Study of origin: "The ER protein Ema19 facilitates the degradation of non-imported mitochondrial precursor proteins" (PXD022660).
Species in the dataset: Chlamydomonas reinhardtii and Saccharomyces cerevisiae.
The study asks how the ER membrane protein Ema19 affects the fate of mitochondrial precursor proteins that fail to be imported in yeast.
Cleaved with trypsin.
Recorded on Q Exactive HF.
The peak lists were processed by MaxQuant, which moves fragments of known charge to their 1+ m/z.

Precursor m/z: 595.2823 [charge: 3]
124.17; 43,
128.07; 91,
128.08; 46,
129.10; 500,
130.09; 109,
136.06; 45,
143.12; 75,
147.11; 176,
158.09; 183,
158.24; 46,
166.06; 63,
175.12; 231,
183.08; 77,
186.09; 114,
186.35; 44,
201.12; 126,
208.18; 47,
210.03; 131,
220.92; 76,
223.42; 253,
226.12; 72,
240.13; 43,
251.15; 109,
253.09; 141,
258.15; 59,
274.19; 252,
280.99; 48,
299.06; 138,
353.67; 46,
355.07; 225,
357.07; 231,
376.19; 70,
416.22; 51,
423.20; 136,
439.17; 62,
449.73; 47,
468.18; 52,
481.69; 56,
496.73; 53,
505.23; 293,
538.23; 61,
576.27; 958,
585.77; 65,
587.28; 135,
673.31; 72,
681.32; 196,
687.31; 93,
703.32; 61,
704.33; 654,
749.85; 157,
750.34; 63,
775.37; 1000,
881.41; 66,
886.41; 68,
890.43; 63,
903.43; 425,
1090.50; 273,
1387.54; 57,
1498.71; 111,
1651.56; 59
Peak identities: 158.09 y1-NH3; 175.12 y1; 251.15 IH internal; 253.09 HD internal; 258.15 a3; 376.19 y3; 423.20 b4; 468.18 HDTN internal; 496.73 b9-NH3 2+; 505.23 y4; 538.23 b5; 576.27 y5; 681.32 y12 2+; 687.31 y6-NH3; 704.33 y6; 749.85 y13 2+; 775.37 y7; 881.41 b8; 886.41 y8-NH3; 903.43 y8; 1498.71 y13
Interpretation: DGIHDTNKQAQAENSR (confidence 0.99)
Modified residues: none; Theoretical neutral mass: 1782.8245 Da; Error: +0.3 ppm; Intensity explained: 55%; Cleavages seen: 10 of 15; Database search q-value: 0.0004; From protein: Protein SSO1 (SSO1, P32867); Location: 104-119; Protein's organism: Saccharomyces cerevisiae; Neutral mass: 1782.825 Da; Order not fixed by the main ion series: D1-I3, T6-K8, N14-S15